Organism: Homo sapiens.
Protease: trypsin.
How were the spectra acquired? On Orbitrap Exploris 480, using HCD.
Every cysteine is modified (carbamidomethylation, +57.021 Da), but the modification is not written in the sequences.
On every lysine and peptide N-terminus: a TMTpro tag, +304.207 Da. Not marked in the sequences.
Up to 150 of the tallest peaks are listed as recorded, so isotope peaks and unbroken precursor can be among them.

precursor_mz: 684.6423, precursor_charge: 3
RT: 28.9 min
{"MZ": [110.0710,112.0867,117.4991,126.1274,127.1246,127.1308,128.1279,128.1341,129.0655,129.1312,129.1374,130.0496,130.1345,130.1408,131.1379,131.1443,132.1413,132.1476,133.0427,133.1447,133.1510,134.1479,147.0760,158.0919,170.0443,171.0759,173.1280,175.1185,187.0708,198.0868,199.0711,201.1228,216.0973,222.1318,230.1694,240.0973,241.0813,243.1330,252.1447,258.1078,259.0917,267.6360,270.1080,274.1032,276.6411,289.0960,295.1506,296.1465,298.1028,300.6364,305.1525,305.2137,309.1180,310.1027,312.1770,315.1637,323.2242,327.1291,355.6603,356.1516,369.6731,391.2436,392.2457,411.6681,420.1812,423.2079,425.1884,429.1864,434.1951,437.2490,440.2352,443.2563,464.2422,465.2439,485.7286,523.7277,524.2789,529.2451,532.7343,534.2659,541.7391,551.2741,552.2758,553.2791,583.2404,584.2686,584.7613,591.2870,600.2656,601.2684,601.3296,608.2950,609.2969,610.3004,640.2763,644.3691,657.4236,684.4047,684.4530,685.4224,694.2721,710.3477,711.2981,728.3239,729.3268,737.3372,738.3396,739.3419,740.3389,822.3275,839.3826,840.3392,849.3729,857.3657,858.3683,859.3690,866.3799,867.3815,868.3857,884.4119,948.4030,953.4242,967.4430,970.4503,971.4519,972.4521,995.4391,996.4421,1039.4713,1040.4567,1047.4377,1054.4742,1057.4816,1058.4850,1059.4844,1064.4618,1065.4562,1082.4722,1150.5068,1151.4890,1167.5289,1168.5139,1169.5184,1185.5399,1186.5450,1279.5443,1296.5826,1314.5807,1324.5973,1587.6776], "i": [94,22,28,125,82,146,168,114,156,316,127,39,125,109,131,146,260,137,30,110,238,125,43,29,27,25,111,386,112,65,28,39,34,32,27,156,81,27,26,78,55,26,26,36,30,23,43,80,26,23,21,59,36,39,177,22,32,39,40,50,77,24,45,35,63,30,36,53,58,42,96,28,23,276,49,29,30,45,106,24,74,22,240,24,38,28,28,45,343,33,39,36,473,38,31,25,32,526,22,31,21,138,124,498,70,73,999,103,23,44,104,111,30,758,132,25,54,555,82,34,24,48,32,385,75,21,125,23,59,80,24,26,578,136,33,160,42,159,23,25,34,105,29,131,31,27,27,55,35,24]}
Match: CSGEEQSLEQCQHR (near certain)
Explained intensity: 83%
Cleavages seen: 13 of 13
Protein: CD5 antigen-like (CD5L, O43866)
Residues: 315-328
Observed mass: 2050.905 Da
Fragment matches: 110.0710 is immonium H; 112.0867 is immonium R-NH3; 126.1274 is reporter; 127.1246 is reporter; 127.1308 is reporter; 128.1279 is reporter; 128.1341 is reporter; 129.1312 is reporter; 129.1374 is reporter; 130.1345 is reporter; 130.1408 is reporter; 131.1379 is reporter; 131.1443 is reporter; 132.1413 is reporter; 132.1476 is reporter; 133.0427 is immonium C(cam); 133.1447 is reporter; 133.1510 is reporter; 134.1479 is reporter; 158.0919 is y1-NH3+; 173.1280 is internal SL-CO; 175.1185 is y1+; 187.0708 is internal GE; 198.0868 is internal QS-H2O; 201.1228 is internal SL; 216.0973 is internal QS; 240.0973 is internal EQ-H2O; 241.0813 is internal EE-H2O; 243.1330 is internal LE; 258.1078 is internal EQ; 259.0917 is internal EE; 274.1032 is internal SGE; 289.0960 is internal QC; 295.1506 is y2-NH3+; 300.6364 is y4++; 305.2137 is whole tag; 312.1770 is y2+; 356.1516 is y5-NH3++; 420.1812 is y6-H2O++; 423.2079 is y3-NH3+; 429.1864 is y6++; 437.2490 is a1+; 440.2352 is y3+; 465.2439 is b1+; 485.7286 is y7++; 524.2789 is a2+; 529.2451 is y8++; 534.2659 is b2-H2O+; 552.2758 is b2+; 553.2791 is b2+ isotope; 583.2404 is y4-NH3+; 584.2686 is y9-H2O++; 584.7613 is y9-NH3++; 591.2870 is b3-H2O+; 600.2656 is y4+; 601.2684 is y4+ isotope; 609.2969 is b3+; 610.3004 is b3+ isotope; 710.3477 is a4+; 711.2981 is y5-NH3+; 728.3239 is y5+; 729.3268 is y5+ isotope; 738.3396 is b4+; 739.3419 is b4+ isotope; 740.3389 is b4+ 2nd isotope; 839.3826 is a5+; 840.3392 is y6-NH3+; 849.3729 is b5-H2O+; 857.3657 is y6+; 858.3683 is y6+ isotope; 859.3690 is y6+ 2nd isotope; 867.3815 is b5+; 868.3857 is b5+ isotope; 953.4242 is y7-NH3+; 967.4430 is a6+; 970.4503 is y7+; 971.4519 is y7+ isotope; 972.4521 is y7+ 2nd isotope; 995.4391 is b6+; 996.4421 is b6+ isotope; 1039.4713 is y8-H2O+; 1040.4567 is y8-NH3+; 1054.4742 is a7+; 1057.4816 is y8+; 1058.4850 is y8+ isotope; 1059.4844 is y8+ 2nd isotope; 1064.4618 is b7-H2O+; 1065.4562 is b7-H2O+ isotope; 1082.4722 is b7+; 1167.5289 is y9-H2O+; 1168.5139 is y9-NH3+; 1169.5184 is y9-NH3+ isotope; 1185.5399 is y9+; 1186.5450 is y9+ isotope; 1296.5826 is y10-H2O+; 1314.5807 is y10+; 1324.5973 is b9+; 1587.6776 is y13+